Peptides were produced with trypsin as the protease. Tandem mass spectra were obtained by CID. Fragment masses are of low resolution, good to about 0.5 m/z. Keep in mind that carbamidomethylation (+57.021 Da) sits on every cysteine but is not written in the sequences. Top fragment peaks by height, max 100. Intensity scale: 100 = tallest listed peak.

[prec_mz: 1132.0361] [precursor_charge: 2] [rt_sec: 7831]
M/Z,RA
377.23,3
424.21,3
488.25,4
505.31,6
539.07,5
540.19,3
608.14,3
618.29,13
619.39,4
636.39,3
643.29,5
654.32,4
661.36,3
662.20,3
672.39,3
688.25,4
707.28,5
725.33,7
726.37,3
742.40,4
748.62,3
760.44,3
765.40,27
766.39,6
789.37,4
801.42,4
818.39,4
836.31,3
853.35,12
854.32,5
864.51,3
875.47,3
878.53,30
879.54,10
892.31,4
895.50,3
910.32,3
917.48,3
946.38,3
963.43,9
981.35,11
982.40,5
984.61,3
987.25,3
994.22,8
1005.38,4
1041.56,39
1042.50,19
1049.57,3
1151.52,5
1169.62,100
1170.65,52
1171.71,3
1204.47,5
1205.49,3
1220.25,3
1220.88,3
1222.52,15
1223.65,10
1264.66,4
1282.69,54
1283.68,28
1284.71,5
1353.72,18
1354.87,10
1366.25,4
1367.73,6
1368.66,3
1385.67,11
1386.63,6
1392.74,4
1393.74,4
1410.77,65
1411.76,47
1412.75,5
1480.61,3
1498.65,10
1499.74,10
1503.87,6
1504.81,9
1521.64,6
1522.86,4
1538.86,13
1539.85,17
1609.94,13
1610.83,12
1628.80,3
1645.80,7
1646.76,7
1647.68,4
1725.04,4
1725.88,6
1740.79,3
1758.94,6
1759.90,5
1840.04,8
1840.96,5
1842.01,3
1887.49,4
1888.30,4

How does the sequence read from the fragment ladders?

The precursor at m/z 1132.0361, charge 2+, has a neutral mass of 2262.058 Da.

y ions, from the C-terminus, starting at water plus a proton (19.018):
y ion 377.23: +358.21 = a gap that this step does not resolve
y ion 505.31: +128.08 = K/Q
y ion 618.29: +112.98 = L/I
y ion 765.40: +147.11 = F
y ion 878.53: +113.13 = L/I
y ion 1041.56: +163.03 = Y
y ion 1169.62: +128.06 = possibly K/Q, or A + G (order not shown)
y ion 1282.69: +113.07 = L/I
y ion 1353.72: +71.03 = A
y ion 1410.77: +57.05 = G
y ion 1538.86: +128.09 = K/Q
y ion 1609.94: +71.08 = A
y ion 1725.04: +115.10 = D
y ion 1840.04: +115.00 = D
End of the y ladder to MH+: 423.02 = a gap that this step does not resolve

b-ion series, N-terminus onward, starting at 1.007 (a proton):
b ion 424.21: +423.20 = a gap that this step does not resolve
b ion 654.32: +230.11 = possibly D + D, or E + T, or M + V (order not shown)
b ion 725.33: +71.01 = A
b ion 853.35: +128.02 = K/Q
b ion 910.32: +56.97 = G
b ion 981.35: +71.03 = A
b ion 1222.52: +241.17 = possibly K/Q + L/I (order not shown)
b ion 1385.67: +163.15 = Y
b ion 1498.65: +112.98 = L/I
b ion 1645.80: +147.15 = F
b ion 1758.94: +113.14 = L/I

Putting the steps together: <gap 423.20>DDA(K/Q)GAL<gap 128.06>YLFL(K/Q)<gap 358.21>. This is not a full sequence. L stands for leucine or isoleucine, which have the same mass.

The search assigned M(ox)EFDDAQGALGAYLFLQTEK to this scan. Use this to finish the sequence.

423.20: M(ox)EF, 423.146 by calculation
128.06: GA, 128.059 by calculation
358.21: TEK, 358.185 by calculation
Calculated mass 2262.051 Da; observed 2262.058 Da.

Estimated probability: 0.99
Peak assignments: y3+ (377.23); y4+ (505.31); y5+ (618.29); y6+ (765.40); y7+ (878.53); y8+ (1041.56); y10+ (1169.62); y11+ (1282.69); y12+ (1353.72); y13+ (1410.77); y14+ (1538.86); y15+ (1609.94); y16+ (1725.04); y17+ (1840.04); b3+ (424.21); b5+ (654.32); b6+ (725.33); b7+ (853.35); b8+ (910.32); b9+ (981.35); b12+ (1222.52); b13+ (1385.67); b14+ (1498.65); b15+ (1645.80); b16+ (1758.94); y4-NH3+ (488.25); y11-H2O+ (1264.66); y13-H2O+ (1392.74); b6-H2O+ (707.28); b7-NH3+ (836.31); b8-H2O+ (892.31); b9-H2O+ (963.43); b12-H2O+ (1204.47); b14-H2O+ (1480.61); b16-H2O+ (1740.79); y5+ 13C (619.39); b6+ 13C (726.37); y6+ 13C (766.39); b7+ 13C (854.32); y7+ 13C (879.54); b9+ 13C (982.40); y8+ 13C (1042.50); y10+ 13C (1170.65); b12+ 13C (1223.65); y11+ 13C (1283.68); y12+ 13C (1354.87); b13+ 13C (1386.63); y13+ 13C (1411.76); b14+ 13C (1499.74); y15+ 13C (1610.83); b15+ 13C (1646.76); b16+ 13C (1759.90); y17+ 13C (1840.96)